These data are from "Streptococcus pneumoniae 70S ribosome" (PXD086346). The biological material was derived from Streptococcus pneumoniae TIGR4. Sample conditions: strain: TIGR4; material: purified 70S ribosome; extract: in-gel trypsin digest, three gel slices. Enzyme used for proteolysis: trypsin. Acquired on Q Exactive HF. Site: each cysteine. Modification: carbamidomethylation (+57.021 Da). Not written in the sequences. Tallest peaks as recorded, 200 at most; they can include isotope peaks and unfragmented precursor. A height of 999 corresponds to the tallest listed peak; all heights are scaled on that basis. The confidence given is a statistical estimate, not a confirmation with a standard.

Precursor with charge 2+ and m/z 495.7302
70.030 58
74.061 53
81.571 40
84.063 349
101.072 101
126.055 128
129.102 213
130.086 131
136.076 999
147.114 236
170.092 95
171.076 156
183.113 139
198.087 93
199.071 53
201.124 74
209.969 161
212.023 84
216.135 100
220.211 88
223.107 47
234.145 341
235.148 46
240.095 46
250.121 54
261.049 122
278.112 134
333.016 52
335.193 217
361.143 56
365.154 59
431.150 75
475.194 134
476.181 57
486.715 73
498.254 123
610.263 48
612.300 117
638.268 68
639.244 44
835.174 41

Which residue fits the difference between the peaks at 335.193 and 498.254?
The difference is 163.061, which corresponds to tyrosine (Y), residue mass 163.063.

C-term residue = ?
The residue is lysine (K).

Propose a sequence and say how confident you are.
QSYNYTSK
Est. probability: 0.99

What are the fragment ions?
imm T at 74.061, a1 at 101.072, y1-H2O at 129.102, y1-NH3 at 130.086, imm Y at 136.076, y1 at 147.114, b2-H2O at 198.087, b2-NH3 at 199.071, y2-H2O at 216.135, y2 at 234.145, y2 13C at 235.148, YN-CO internal at 250.121, YN internal at 278.112, y3 at 335.193, b4-H2O at 475.194, b4-NH3 at 476.181, y4 at 498.254, y5 at 612.300, b5-NH3 at 639.244

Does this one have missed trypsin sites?
It has none.

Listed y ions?
y1, y2, y3, y4 and y5.

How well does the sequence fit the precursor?
Calc. m/z 495.7300, error +0.4 ppm.

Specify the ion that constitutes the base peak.
That's imm Y at m/z 136.076, in other words the immonium ion of tyrosine.